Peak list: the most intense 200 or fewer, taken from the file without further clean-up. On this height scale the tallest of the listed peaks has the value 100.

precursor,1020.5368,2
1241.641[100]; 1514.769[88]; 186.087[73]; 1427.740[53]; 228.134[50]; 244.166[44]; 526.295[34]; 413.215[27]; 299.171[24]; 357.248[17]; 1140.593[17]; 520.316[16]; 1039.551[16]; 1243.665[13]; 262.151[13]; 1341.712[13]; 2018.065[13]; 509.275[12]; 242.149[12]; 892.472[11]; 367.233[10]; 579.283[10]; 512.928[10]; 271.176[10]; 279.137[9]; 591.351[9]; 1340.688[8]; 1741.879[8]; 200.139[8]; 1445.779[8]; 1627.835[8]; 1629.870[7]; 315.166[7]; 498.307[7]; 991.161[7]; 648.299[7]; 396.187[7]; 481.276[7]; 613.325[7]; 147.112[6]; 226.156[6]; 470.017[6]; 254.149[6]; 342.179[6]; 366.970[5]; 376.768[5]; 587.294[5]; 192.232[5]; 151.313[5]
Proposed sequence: ANINLSSVTTFETAAYLPK, 99%
Chemical formula: C92H146N22O30 | Precursor mass error: +0.7 ppm | Species: Flavobacterium johnsoniae
Matched peaks:
* 147.112 = y1
* 244.166 = y2
* 357.248 = y3
* 520.316 = y4
* 591.351 = y5
* 892.472 = y8
* 1039.551 = y9
* 1140.593 = y10
* 1241.641 = y11
* 1340.688 = y12
* 1427.740 = y13
* 1514.769 = y14
* 1627.835 = y15
* 1741.879 = y16
* 186.087 = b2
* 299.171 = b3
* 413.215 = b4
* 526.295 = b5
* 613.325 = b6
* 226.156 = y2-H2O
* 396.187 = b4-NH3
* 509.275 = b5-NH3
* 271.176 = a3
* 498.307 = a5
* 200.139 = int. NI-CO
* 228.134 = int. NI
* 315.166 = int. NLS
* 342.179 = int. NIN

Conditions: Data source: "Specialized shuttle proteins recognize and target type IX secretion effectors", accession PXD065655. This sample is of Flavobacterium johnsoniae origin. Conditions of this sample: strain: CJ1827 (streptomycin-resistant derivative of ATCC 17061); material: cell lysate; medium: Casitone Yeast Extract (CYE); extract: anti-GFP co-immunoprecipitation after DSSO cross-linking. Protease: trypsin. Source instrument: Q Exactive Plus. These are deconvoluted peaks, so an ion of higher charge, the precursor included, can appear at its 1+ m/z.